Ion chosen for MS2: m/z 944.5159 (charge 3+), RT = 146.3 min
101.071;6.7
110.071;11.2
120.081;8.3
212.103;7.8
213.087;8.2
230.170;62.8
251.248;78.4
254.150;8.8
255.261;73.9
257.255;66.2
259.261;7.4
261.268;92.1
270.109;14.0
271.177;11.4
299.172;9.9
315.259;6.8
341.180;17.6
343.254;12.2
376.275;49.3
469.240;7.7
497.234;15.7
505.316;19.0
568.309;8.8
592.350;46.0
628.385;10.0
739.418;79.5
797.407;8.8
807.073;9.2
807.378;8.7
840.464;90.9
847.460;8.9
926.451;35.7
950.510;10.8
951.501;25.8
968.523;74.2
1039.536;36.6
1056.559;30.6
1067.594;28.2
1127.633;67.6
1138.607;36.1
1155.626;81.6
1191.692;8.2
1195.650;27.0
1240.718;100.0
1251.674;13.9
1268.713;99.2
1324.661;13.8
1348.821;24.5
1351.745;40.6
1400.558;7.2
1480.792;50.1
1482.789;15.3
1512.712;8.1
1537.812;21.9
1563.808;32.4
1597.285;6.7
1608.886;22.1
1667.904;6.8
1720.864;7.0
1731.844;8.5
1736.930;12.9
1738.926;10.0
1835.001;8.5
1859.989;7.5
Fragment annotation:
| m/z | ion |
|---|---|
| 101.071 | imm(Q) |
| 120.081 | imm(F) |
| 213.087 | internal PD |
| 230.170 | cleaved tag |
| 270.109 | internal PDG |
| 299.172 | internal AVQ |
| 376.275 | y1 |
| 497.234 | internal PDGVGA |
| 505.316 | y2 |
| 592.350 | y3 |
| 739.418 | y4 |
| 797.407 | b5-NH3 |
| 840.464 | y5 |
| 847.460 | b14²⁺ |
| 926.451 | b6-NH3 |
| 950.510 | y6-H2O |
| 951.501 | y6-NH3 |
| 968.523 | y6 |
| 1039.536 | b7-NH3 |
| 1056.559 | b7 |
| 1067.594 | y7 |
| 1127.633 | a8 |
| 1138.607 | b8-NH3 |
| 1155.626 | b8 |
| 1195.650 | y9 |
| 1240.718 | a9 |
| 1251.674 | b9-NH3 |
| 1268.713 | b9 |
| 1351.745 | y11 |
| 1480.792 | b11 |
| 1537.812 | b12 |
| 1563.808 | y13 |
Best candidate: [+229.1629]-GNQREELVIPDGVGAVQTFSEK[+229.1629]
Est. probability: 0.99
Calculated monoisotopic mass: 2830.5231 Da | Mass error: +1.0 ppm | Cleavages seen: 14 of 21 | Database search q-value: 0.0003 | Protein match: Protein quaking (MGAL_10B065331, A0A8B6ERZ5) | Residues: 100-121 | Residues whose order the peaks leave open: G1-L7, P10-D11

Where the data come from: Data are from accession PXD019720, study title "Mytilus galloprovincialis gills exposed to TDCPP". In terms of species, the sample is from Mytilus galloprovincialis. Sample conditions: run type: fraction series; material: gills; mixed conditions: control, solvent control (acetone) and TDCPP 10 µg/L at 7 and 28 days; extract: high pH reversed-phase peptide fraction; fraction: fraction 4. Proteins were subjected to digestion with trypsin. The spectra were recorded on LTQ Orbitrap Elite.